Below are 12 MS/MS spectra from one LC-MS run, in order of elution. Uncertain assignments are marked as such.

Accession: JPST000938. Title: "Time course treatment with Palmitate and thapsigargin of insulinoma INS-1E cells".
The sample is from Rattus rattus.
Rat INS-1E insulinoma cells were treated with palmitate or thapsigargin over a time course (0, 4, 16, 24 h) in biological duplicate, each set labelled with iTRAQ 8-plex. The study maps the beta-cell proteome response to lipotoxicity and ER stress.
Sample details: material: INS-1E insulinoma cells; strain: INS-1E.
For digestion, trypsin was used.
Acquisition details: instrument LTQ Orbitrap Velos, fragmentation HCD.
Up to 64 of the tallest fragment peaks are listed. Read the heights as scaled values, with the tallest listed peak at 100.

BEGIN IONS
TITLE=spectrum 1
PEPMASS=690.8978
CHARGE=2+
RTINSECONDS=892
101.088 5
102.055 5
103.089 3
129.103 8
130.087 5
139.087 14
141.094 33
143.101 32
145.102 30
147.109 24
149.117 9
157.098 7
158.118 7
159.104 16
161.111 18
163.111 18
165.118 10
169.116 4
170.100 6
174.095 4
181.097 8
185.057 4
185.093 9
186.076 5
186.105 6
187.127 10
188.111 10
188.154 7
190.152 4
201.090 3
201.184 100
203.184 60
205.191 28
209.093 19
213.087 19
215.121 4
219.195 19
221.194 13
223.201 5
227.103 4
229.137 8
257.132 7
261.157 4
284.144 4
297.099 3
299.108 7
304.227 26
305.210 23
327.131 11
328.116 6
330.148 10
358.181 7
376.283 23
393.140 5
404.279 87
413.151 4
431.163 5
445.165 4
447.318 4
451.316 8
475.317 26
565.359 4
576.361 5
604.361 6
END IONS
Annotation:
  451.316 y1 +K(+304.21)
  565.359 y2 +N
  404.279 b1 +(+304.21)-V
  475.317 b2 +A
  604.361 b3 +E
  376.283 a1
  447.318 a2
  576.361 a3
  102.055 Imm-E
  305.210 tag ion
Possible identities:
1. (+304.21)-VAEPDNK(+304.21) (confidence 0.75)
2. other (confidence 0.25)

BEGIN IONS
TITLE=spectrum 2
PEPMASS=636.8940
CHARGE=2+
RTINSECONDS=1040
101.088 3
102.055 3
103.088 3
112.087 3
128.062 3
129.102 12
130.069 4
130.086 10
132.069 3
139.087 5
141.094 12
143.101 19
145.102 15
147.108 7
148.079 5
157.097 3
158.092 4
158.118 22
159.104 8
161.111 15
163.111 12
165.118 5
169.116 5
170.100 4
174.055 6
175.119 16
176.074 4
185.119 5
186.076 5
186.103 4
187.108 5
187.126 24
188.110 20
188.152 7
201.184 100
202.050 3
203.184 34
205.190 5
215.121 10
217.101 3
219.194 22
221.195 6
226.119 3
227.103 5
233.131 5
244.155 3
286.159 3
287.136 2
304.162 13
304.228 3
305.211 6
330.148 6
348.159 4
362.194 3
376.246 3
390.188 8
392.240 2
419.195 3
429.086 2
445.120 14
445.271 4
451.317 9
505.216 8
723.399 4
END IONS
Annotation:
  451.317 y1 +K(+304.21)
  723.399 b7
  305.211 tag ion
Possible identities:
1. (+42.01)-ALLTPQGVK(+304.21) (confidence 0.60)
2. other (confidence 0.40)

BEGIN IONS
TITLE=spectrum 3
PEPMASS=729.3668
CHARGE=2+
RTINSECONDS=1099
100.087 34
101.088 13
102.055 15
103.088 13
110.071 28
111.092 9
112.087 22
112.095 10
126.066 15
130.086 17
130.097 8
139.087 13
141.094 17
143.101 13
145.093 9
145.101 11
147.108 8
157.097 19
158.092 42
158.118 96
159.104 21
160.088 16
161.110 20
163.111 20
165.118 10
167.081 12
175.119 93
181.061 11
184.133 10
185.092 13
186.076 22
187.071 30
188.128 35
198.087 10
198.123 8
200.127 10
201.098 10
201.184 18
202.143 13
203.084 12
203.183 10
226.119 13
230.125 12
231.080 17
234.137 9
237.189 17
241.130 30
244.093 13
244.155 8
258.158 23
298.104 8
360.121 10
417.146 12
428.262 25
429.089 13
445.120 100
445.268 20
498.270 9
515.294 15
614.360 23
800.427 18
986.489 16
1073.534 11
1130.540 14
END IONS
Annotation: -
Possible identities: unidentified

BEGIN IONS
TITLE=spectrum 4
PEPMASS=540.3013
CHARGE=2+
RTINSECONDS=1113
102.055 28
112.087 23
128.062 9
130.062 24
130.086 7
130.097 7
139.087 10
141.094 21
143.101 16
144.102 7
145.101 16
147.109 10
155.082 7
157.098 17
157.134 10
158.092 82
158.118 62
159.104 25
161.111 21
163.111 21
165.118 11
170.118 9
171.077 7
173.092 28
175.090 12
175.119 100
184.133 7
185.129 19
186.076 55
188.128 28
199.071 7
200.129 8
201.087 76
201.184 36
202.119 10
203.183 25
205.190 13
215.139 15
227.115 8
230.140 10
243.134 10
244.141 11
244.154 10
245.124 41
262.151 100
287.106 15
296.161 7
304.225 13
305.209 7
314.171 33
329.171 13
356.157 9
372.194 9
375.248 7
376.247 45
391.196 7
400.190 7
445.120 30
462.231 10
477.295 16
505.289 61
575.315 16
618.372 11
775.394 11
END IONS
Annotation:
  175.119 y1 +R
  262.151 y2 +S
  391.196 y3 +E
  462.231 y4 +A
  575.315 y5 +L
  376.247 b1 +(+304.21)-A
  505.289 b2 +E
  618.372 b3 +L
  158.092 y1-NH3
  244.141 y2-H2O
  245.124 y2-NH3
  477.295 a2
  296.161 int. ELA-H2O
  314.171 int. ELA
  102.055 Imm-E
  112.087 Imm-R-NH3
  305.209 tag ion
Possible identities:
1. (+304.21)-AELAESR (confidence 0.95)
Molecular formula: C38[13C]7H78N13[15N]O16 | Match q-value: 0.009

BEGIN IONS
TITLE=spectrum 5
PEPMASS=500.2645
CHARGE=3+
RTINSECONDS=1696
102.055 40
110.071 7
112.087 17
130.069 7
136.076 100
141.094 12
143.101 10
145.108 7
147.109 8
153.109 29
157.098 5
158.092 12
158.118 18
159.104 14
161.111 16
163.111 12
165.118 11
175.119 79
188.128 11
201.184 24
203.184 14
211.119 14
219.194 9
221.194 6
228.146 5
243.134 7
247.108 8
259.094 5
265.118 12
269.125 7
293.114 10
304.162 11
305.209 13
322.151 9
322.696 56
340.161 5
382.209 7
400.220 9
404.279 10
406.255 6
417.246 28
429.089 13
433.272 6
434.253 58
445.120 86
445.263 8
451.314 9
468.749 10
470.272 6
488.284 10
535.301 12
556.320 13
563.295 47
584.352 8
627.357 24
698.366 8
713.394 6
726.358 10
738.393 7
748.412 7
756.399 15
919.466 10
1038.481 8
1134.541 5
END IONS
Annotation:
  175.119 y1 +R
  304.162 y2 +E
  417.246 y3 +L
  322.696 y5(2+) +AR
  468.749 y7(2+) +YE
  434.253 b1 +(+304.21)-E
  563.295 b2 +E
  726.358 b3 +Y
  158.092 y1-NH3
  400.220 y3-NH3
  556.320 y4-NH3
  627.357 y5-NH3
  756.399 y6-NH3
  919.466 y7-NH3
  535.301 a2
  698.366 a3
  228.146 int. AR
  243.134 int. LE
  265.118 int. EY-CO
  293.114 int. EY
  470.272 int. EARL
  102.055 Imm-E
  112.087 Imm-R-NH3
  136.076 Imm-Y
  305.209 tag ion
Possible identities:
1. (+304.21)-EEYEARLER (confidence 0.95)
Molecular formula: C57[13C]7H103N18[15N]O22 | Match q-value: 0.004

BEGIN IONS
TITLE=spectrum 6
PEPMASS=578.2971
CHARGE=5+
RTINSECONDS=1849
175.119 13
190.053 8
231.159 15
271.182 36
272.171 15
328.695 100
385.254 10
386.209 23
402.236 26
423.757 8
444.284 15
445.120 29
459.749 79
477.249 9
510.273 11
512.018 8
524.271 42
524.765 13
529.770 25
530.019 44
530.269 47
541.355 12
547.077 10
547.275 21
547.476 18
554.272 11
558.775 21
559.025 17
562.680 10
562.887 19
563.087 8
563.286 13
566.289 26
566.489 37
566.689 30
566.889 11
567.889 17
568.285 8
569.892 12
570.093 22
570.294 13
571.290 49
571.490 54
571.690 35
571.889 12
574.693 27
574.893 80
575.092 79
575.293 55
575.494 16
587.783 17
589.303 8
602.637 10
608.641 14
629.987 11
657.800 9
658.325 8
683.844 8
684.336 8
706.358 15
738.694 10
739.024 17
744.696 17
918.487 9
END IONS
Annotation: -
Possible identities: not identified

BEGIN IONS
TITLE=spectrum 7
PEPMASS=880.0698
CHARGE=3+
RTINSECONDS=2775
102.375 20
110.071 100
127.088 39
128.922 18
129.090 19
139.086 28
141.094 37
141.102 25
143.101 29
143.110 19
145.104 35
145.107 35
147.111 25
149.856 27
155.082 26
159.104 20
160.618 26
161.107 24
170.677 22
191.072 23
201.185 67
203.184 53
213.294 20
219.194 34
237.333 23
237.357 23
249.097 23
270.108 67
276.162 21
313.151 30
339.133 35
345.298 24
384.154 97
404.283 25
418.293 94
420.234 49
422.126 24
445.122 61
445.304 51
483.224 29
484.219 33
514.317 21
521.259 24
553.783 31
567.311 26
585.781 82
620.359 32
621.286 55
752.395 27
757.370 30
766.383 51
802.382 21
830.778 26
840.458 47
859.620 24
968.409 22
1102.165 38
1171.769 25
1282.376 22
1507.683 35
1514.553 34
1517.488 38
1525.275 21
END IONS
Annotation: -
Possible identities: no peptide assigned

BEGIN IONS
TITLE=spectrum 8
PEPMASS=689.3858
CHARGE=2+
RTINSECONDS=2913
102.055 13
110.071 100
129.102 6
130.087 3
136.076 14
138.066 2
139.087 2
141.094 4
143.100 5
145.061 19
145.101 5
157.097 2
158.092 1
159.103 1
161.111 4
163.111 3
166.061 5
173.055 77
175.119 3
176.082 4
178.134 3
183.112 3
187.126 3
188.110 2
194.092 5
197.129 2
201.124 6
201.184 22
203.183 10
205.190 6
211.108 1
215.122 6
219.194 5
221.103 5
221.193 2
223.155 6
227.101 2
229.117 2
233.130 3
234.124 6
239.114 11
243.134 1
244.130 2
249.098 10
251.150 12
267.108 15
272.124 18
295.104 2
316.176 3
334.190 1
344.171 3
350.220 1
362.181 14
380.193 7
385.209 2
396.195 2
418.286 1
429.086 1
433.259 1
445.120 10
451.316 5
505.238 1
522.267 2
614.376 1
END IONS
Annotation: -
Possible identities: no confident match

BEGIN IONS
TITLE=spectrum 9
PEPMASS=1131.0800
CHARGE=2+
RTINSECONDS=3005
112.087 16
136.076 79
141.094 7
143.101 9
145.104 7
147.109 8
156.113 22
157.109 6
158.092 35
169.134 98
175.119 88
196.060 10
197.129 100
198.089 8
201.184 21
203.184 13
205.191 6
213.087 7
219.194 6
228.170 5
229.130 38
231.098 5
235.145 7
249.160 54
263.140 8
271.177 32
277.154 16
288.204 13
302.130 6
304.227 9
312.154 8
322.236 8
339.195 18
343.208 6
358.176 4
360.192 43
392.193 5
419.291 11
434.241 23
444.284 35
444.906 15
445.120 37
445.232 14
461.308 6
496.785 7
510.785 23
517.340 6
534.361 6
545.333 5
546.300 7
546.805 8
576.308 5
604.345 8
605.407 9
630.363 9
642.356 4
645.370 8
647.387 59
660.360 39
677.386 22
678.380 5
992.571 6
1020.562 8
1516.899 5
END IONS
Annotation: -
Possible identities: unknown

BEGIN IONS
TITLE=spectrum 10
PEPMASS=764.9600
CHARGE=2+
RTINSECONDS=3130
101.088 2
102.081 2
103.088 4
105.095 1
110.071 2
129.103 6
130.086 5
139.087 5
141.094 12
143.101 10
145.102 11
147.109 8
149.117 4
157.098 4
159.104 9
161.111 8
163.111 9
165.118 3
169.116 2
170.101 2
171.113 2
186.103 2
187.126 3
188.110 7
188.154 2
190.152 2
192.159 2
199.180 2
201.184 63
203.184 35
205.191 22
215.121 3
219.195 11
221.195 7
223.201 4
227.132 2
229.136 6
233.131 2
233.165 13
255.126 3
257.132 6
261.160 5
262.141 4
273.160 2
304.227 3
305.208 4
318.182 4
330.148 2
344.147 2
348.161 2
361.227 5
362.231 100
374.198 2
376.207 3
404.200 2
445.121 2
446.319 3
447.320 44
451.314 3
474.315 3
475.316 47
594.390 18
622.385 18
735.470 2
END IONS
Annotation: -
Possible identities: no reliable match

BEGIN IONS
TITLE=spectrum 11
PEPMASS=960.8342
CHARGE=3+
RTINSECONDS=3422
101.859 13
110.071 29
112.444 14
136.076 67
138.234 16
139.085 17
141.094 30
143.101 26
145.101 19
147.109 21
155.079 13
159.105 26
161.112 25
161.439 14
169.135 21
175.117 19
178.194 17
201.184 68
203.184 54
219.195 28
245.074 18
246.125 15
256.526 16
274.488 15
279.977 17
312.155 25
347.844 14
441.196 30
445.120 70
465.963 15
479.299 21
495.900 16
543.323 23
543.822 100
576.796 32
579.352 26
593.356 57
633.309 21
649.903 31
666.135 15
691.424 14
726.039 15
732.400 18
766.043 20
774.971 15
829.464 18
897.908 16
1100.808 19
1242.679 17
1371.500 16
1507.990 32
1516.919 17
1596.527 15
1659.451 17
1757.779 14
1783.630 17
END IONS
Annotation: -
Possible identities: no peptide assigned

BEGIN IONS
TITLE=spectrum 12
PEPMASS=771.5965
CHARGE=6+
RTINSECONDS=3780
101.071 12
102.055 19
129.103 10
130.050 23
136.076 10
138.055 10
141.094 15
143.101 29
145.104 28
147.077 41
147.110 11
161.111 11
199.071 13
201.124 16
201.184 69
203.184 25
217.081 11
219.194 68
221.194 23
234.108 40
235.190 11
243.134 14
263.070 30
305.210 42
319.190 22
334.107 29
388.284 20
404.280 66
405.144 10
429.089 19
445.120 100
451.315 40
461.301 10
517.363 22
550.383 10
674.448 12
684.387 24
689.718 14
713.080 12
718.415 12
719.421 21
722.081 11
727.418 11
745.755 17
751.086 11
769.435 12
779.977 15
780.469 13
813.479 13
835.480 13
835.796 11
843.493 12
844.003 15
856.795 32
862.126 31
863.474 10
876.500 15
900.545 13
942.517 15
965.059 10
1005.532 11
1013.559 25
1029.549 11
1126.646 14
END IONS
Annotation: -
Possible identities: unidentified